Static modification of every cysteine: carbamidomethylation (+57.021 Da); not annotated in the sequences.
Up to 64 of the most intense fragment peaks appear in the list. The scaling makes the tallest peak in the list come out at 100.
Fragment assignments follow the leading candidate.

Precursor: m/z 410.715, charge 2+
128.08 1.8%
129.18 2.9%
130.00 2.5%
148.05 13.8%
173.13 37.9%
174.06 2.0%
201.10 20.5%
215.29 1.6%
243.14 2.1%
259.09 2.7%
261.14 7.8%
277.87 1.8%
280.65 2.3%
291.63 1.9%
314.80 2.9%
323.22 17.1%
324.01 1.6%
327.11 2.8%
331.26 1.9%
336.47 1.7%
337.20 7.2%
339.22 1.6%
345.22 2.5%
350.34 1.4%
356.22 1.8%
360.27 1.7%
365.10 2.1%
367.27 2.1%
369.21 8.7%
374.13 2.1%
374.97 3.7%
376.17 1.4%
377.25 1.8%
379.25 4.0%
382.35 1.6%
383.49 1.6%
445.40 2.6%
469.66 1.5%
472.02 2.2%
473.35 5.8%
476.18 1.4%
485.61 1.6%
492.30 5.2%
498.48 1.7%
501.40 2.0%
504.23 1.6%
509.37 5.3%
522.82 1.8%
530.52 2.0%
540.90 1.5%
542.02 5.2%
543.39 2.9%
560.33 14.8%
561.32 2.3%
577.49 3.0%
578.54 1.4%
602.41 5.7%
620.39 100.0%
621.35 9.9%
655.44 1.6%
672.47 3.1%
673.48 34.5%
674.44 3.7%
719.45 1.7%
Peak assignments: 148.05 -> y1 +E | 261.14 -> y2 +L | 492.30 -> y4 +AC | 620.39 -> y5 +K | 201.10 -> b2 +TV | 560.33 -> b5 +KAC | 673.48 -> b6 +L | 243.14 -> y2-H2O | 602.41 -> y5-H2O | 543.39 -> b5-NH3 | 173.13 -> a2 | 561.32 -> b5 13C | 621.35 -> y5 13C | 674.44 -> b6 13C
Leading candidate: TVKACLE
ID confidence: high
Mods: only the fixed ones; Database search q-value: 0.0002; Protein's organism: Schizosaccharomyces pombe; Neutral mass: 819.415 Da

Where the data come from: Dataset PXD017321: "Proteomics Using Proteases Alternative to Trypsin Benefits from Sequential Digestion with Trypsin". Sample from Schizosaccharomyces pombe OY26. Fragmentation by CID; spectra measured on LTQ Orbitrap Elite. The fragment scans are low resolution (about ±0.5 m/z).